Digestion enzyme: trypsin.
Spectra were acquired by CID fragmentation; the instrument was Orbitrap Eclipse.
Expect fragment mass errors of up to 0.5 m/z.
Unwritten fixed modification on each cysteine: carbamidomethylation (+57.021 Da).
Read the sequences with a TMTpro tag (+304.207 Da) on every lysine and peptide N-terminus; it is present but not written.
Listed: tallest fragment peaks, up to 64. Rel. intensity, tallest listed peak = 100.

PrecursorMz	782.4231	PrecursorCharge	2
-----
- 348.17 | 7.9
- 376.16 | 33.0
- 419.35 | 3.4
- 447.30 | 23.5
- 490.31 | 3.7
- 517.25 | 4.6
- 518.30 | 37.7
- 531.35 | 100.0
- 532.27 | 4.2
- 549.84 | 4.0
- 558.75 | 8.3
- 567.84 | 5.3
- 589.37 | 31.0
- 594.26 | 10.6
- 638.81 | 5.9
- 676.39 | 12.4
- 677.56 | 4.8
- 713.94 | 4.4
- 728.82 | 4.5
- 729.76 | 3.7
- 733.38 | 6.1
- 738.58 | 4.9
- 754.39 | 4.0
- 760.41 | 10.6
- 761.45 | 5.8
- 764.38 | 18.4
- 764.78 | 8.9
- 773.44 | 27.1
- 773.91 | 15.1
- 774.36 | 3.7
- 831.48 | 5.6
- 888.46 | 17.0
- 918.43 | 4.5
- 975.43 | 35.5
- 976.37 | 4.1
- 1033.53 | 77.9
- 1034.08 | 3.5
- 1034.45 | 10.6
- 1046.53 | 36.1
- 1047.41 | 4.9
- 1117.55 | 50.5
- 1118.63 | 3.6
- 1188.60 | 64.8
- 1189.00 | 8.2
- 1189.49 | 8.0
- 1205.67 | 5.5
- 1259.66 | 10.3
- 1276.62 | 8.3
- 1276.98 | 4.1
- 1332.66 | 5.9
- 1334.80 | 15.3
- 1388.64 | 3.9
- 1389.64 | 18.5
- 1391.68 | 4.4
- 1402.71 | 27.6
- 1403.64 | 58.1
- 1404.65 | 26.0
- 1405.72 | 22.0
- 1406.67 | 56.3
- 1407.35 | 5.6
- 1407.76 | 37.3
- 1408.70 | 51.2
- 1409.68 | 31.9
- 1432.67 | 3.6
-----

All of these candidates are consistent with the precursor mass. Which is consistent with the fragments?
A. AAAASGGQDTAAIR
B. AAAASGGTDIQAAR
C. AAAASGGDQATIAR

AAAASGGQDTAAIR, listed as A. Tally of matched b and y ions: 19 for A, 15 for B and 17 for C.

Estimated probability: 99%
Marked peaks: a(1) (348.17); b(1) (376.16); a(2) (419.35); b(2) (447.30); a(3) (490.31); b(3) (518.30); y(5) (531.35); y(5) 13C (532.27); b(4) (589.37); b(5) (676.39); b(5) 13C (677.56); b(6) (733.38); precursor-H2O++ (773.44); y(8) (831.48); y(9) (888.46); b(8) (918.43); y(10) (975.43); y(10) 13C (976.37); b(9) (1033.53); y(11) (1046.53); y(11) 13C (1047.41); y(12) (1117.55); y(12) 13C (1118.63); y(13) (1188.60); b(11) (1205.67); b(12)-NH3 (1259.66); b(12) (1276.62); b(13) (1389.64)